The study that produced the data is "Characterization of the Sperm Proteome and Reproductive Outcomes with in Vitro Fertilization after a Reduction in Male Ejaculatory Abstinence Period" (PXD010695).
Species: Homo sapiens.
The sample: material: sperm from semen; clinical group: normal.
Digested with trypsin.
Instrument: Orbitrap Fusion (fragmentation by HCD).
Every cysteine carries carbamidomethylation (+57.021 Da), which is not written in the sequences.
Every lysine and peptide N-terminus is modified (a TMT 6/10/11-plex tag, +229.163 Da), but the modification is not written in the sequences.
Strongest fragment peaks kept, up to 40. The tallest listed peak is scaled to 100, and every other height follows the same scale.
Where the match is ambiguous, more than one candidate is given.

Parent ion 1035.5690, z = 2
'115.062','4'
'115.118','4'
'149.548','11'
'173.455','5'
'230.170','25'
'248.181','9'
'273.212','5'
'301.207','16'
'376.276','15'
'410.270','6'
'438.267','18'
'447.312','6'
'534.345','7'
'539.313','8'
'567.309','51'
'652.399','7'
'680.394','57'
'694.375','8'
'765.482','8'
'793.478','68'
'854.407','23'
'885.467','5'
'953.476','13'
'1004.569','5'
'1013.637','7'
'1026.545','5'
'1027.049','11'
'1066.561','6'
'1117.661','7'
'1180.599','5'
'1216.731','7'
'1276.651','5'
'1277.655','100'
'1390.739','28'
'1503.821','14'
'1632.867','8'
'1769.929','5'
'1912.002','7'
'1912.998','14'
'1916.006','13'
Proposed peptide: AHEILPNLVCCSAK
Confidence: firm
PTMs: only the fixed ones; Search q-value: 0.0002; Protein: T-complex protein 1 subunit theta (CCT8, P50990); Location: 139-152; Organism: Homo sapiens; Measured neutral mass: 2069.123 Da
Annotation: 376.276 y(1), 447.312 y(2), 534.345 y(3), 694.375 y(4), 854.407 y(5), 953.476 y(6), 1066.561 y(7), 1180.599 y(8), 1277.655 y(9), 1390.739 y(10), 1503.821 y(11), 1632.867 y(12), 1769.929 y(13), 885.467 y(13)^2, 301.207 b(1), 438.267 b(2), 567.309 b(3), 680.394 b(4), 793.478 b(5), 1004.569 b(7), 1117.661 b(8), 1216.731 b(9), 273.212 a(1), 410.270 a(2), 539.313 a(3), 652.399 a(4), 765.482 a(5), 1027.049 precursor-NH3^2, 230.170 cleaved tag